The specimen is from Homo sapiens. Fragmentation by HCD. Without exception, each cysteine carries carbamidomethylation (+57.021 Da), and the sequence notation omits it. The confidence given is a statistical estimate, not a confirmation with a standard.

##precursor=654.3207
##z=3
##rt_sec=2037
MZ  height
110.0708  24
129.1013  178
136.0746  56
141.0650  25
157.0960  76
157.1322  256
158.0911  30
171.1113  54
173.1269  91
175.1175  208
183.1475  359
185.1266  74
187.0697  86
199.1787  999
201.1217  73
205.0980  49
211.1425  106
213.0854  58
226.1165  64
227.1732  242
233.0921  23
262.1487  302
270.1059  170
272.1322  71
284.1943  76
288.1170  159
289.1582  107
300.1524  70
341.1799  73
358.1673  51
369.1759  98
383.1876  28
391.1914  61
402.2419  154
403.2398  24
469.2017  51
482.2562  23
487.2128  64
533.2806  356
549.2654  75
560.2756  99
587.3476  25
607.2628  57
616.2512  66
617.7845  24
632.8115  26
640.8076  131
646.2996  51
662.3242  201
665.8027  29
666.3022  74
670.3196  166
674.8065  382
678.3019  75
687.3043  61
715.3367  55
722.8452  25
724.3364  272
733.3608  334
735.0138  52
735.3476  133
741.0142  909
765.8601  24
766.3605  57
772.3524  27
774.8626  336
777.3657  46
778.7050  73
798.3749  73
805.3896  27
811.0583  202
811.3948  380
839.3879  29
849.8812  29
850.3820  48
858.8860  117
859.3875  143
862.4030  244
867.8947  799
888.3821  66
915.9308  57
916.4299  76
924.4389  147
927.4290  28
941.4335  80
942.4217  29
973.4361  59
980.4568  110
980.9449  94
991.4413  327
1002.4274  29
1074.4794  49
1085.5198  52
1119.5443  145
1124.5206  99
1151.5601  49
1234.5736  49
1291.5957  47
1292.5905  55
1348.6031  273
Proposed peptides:
#1 LLGETVGGDKEEAQ(deam)MINR - near certain, 99%
Modified residues: deamidation on Q14 | Chemical formula: C81H137N23O31S | Theoretical neutral mass: 1959.9572 Da | Precursor error: -8.6 ppm | Explained intensity: 59% | Protein: Ankyrin repeat and SOCS box protein 6 (ASB6, Q9NWX5) | Residues: 220-237 | Organism: Homo sapiens | Neutral mass: 1959.940 Da
Interpreted peaks: [(199.1787, "a2"), (867.8947, "y16++"), (674.8065, "y12++"), (533.2806, "y4"), (774.8626, "y14++"), (733.3608, "y6"), (991.4413, "y8"), (1348.6031, "y12"), (724.3364, "y13++"), (862.4030, "y7"), (227.1732, "b2"), (175.1175, "y1"), (662.3242, "y5"), (129.1013, "VG-CO internal"), (270.1059, "GET-H2O internal"), (288.1170, "GET internal"), (402.2419, "y3"), (924.4389, "y17++"), (1119.5443, "y9"), (859.3875, "y16-NH3++"), (858.8860, "y16-H2O++"), (289.1582, "y2"), (560.2756, "y9++"), (173.1269, "TV-CO internal"), (187.0697, "GE internal"), (157.0960, "VG internal"), (916.4299, "y17-NH3++ isotope"), (284.1943, "b3"), (201.1217, "TV internal"), (272.1322, "y2-NH3"), (300.1524, "LGE internal"), (973.4361, "y8-H2O"), (915.9308, "y17-NH3++"), (1292.5905, "y11 isotope"), (715.3367, "y13-H2O++"), (171.1113, "LG internal"), (646.2996, "y11++"), (358.1673, "GGDK internal"), (1234.5736, "y10"), (1291.5957, "y11"), (158.0911, "y1-NH3"), (839.3879, "y15++"), (665.8027, "y12-H2O++"), (765.8601, "y14-H2O++"), (617.7845, "y10++")]